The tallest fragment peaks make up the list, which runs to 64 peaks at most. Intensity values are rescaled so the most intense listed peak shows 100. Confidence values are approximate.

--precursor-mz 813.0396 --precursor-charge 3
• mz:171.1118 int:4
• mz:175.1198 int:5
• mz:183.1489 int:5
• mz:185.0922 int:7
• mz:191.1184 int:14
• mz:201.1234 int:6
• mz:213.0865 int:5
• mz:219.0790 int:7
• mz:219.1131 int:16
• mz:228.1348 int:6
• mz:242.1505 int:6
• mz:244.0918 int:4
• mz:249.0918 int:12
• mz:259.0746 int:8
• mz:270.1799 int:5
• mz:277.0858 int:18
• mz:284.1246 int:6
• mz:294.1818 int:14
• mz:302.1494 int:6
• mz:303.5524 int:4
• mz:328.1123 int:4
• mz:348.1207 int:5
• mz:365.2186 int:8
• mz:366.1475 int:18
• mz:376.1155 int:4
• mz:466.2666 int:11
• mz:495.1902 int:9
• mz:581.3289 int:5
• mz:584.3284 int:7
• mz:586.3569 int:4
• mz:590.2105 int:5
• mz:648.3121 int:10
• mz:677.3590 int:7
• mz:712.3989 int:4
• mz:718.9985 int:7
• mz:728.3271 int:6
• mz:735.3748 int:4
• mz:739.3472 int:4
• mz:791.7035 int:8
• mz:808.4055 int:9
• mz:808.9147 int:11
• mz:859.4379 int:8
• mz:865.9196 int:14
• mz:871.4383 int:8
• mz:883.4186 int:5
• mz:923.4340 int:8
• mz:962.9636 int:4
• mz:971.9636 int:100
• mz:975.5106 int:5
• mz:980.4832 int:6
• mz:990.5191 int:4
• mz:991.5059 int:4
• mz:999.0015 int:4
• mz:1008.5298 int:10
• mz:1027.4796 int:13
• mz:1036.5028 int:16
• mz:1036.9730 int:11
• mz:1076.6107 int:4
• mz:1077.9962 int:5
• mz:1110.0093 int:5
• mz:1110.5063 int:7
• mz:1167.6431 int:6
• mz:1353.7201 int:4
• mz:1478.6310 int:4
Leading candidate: FAM[Oxidation]EPDDFDADALRDFVTAFK (confidence 0.99)
PTMs: oxidation on M3; Molecular formula: C110H157N25O36S; Matched intensity: 67%; Bonds covered: 12 of 20; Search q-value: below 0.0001; Protein: Protein disulfide-isomerase A4 (PDIA4, Q29RV1); Taxon: Bos taurus; Order not shown by the fragments: F1-A2, F8-D9, A10-D11, A12-D15, F16-V17, F20-K21
Fragment annotation:
971.9636: y17^2
277.0858: internal M[Oxidation]E
366.1475: b3
219.1131: b2
865.9196: y15^2
294.1818: y2
191.1184: a2
1027.4796: y18-H2O^2
249.0918: internal M[Oxidation]E-CO
466.2666: y4
495.1902: b4
808.4055: y14^2
923.4340: y16^2
365.2186: y3
259.0746: internal M[Oxidation]E-H2O
791.7035: precursor-CH4SO^3
677.3590: y12^2
219.0790: internal AM[Oxidation]
185.0922: internal PD-CO
1110.5063: y19^2 13C
584.3284: y10^2
302.1494: b3-CH4SO
201.1234: internal VT
1167.6431: y10
213.0865: internal PD
348.1207: internal AM[Oxidation]E
1077.9962: y19-CH4SO^2
590.2105: internal PDDFD
1110.0093: y19^2
712.3989: y6
1353.7201: y12
962.9636: y17-H2O^2
328.1123: internal PDD

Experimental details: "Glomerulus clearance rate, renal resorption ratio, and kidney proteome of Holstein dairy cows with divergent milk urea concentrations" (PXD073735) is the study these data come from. Sample from Bos taurus. Sample conditions: strain: German Holstein; material: kidney cortex and medulla; medium: total mixed ration, 15% crude protein. The digest was prepared with trypsin. Note that the instrument was Q Exactive HF.